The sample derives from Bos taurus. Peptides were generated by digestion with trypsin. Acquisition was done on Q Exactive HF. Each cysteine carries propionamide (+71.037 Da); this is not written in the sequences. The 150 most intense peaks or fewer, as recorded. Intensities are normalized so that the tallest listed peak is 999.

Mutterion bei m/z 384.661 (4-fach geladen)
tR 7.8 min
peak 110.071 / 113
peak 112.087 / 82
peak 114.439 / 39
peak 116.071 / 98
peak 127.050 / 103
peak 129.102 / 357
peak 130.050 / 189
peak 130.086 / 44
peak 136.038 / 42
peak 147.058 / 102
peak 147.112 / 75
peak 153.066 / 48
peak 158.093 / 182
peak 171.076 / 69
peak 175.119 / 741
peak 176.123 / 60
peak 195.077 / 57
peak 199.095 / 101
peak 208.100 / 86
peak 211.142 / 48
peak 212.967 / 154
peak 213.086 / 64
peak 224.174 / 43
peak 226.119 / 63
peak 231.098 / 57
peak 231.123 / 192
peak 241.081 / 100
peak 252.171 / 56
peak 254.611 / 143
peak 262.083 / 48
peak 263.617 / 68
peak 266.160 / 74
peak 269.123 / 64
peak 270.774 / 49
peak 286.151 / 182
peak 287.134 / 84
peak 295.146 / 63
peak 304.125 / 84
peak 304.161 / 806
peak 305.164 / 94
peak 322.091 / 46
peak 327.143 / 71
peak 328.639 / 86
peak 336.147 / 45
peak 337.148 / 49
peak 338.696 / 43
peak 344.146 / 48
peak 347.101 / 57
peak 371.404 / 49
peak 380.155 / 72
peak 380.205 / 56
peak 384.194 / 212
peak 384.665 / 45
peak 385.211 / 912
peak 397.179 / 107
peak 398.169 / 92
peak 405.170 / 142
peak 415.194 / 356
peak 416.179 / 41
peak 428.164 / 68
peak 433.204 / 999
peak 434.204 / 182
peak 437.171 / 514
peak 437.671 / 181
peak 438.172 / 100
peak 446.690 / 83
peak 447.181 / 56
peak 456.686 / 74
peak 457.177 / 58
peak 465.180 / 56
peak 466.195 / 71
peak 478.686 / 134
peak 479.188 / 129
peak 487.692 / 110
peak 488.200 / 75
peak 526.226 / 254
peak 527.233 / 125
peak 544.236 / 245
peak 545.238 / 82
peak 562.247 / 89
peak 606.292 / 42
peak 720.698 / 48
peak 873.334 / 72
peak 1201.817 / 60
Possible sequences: {"KHNM(ox)CGDTEEER": "firm"}
PTMs: oxidation on M4
Theoretical neutral mass: 1534.6140 Da
Explained intensity: 54%
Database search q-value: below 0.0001
Protein match: Glutathione S-transferase (GSTM3, Q2KIV8)
Residues: 87-98
Protein's organism: Bos taurus
Order not shown by the fragments: K1-H2, M4-D7
Marked peaks: 110.071 = imm. H; 112.087 = imm. R-NH3; 158.093 = y1-NH3; 175.119 = y1; 176.123 = y1 13C; 208.100 = y3-H2O++; 213.086 = internal TE-H2O; 231.098 = internal TE; 262.083 = internal NM(ox); 266.160 = b2; 286.151 = y2-H2O; 287.134 = y2-NH3; 304.161 = y2; 305.164 = y2 13C; 322.091 = internal M(ox)C; 347.101 = internal CGD; 380.155 = prec-H2O++++; 380.205 = b3; 415.194 = y3-H2O; 416.179 = y3-NH3; 428.164 = b7-H2O++; 433.204 = y3; 434.204 = y3 13C; 437.171 = b7++; 437.671 = b7++ 13C; 438.172 = b7++ 13C2; 478.686 = b8-H2O++; 479.188 = b8-H2O++ 13C; 487.692 = b8++; 544.236 = y4-H2O; 545.238 = y4-H2O 13C; 562.247 = y4; 873.334 = b7